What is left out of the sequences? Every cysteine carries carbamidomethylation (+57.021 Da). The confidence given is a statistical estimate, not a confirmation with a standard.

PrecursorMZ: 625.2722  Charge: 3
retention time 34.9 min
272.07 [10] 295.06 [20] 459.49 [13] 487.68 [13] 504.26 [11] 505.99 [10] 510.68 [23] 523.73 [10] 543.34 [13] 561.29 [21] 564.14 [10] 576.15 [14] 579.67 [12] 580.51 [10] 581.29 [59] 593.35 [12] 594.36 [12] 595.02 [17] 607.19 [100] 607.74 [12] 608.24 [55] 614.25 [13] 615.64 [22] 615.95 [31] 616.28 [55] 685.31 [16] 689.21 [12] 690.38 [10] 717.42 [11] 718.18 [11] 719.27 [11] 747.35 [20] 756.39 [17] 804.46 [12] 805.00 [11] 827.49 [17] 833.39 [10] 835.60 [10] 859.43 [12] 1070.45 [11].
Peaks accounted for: 504.26 is y6 | 747.35 is y9 | 804.46 is y10 | 272.07 is b3 | 543.34 is b6 | 614.25 is b7 | 685.31 is b8 | 756.39 is b9 | 827.49 is b10 | 1070.45 is b13 | 564.14 is b14++ | 616.28 is y7-NH3
Interpretation: AEAEAAAAAAGGEGGGEGGGEGK
Probability correct: 0.90
PTMs: none | Mass error: -7.4 ppm | Backbone bonds with an ion: 9 of 22 | From protein: Protein unc-45 homolog B (AB1Y20_011741, A0AB34IH71) | Neutral mass: 1872.795 Da | Residues whose order the peaks leave open: A1-A3, E4-A6, G11-E13, G15-E17, G18-K23

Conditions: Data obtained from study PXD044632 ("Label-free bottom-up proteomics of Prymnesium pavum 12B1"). Origin (species): Prymnesium parvum. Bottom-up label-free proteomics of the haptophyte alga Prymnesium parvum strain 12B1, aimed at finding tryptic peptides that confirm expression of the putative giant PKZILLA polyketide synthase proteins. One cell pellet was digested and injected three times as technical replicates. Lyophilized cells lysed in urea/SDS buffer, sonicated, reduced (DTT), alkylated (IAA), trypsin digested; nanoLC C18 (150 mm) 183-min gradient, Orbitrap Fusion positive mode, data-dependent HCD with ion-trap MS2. Sample conditions: strain: 12B1; material: lyophilized cell pellet; extract: tryptic peptides (urea/SDS lysate). Enzyme: trypsin. Acquisition details: instrument Orbitrap Fusion, fragmentation CID. Fragments were measured at unit resolution, so match them within 0.5 m/z.